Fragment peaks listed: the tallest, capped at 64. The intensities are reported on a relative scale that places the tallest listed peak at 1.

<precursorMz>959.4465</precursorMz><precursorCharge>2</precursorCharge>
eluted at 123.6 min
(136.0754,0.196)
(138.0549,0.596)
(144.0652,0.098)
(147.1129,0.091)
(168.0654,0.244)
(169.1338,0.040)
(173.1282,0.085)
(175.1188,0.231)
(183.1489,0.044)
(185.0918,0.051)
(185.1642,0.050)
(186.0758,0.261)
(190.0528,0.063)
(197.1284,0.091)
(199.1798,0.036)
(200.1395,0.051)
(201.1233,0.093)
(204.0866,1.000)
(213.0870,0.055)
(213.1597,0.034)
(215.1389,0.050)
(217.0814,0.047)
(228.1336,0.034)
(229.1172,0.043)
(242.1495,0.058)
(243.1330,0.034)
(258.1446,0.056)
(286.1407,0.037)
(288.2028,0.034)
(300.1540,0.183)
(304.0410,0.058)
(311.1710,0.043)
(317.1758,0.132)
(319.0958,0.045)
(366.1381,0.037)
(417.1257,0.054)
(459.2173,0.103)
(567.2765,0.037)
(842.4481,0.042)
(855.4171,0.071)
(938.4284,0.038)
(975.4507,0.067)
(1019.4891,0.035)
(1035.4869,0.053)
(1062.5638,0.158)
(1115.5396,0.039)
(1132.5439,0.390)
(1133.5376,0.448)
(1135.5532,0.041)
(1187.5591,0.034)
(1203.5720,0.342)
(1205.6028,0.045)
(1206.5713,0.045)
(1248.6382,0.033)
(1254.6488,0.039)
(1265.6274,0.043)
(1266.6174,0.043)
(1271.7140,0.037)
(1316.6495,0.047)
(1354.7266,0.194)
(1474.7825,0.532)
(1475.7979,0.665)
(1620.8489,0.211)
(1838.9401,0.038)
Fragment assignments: {"y1": 175.1188, "y2": 288.2028, "y7": 938.4284, "y8": 1035.4869, "y9": 1132.5439, "y10": 1203.5720, "y11": 1316.6495, "y9-17": 1115.5396, "a2": 217.0814, "imm(Y)": 136.0754, "y9 isotope": 1133.5376}
ID: EDGNWIAPPPTYEC[Carbamidomethyl]IR (0.90)
Elemental formula: C85H124N22O27S | Calculated monoisotopic mass: 1916.8727 Da | Precursor error: +3.0 ppm | Protein's organism: Schistosoma mansoni | Neutral mass: 1916.878 Da | Residues the ladder does not order: E1-W5, P10-C14

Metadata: The biological material was derived from Schistosoma mansoni. Sample details: material: male posterior third (back end); time: adult, 45 days after mouse infection; sex: male. The protease here was trypsin.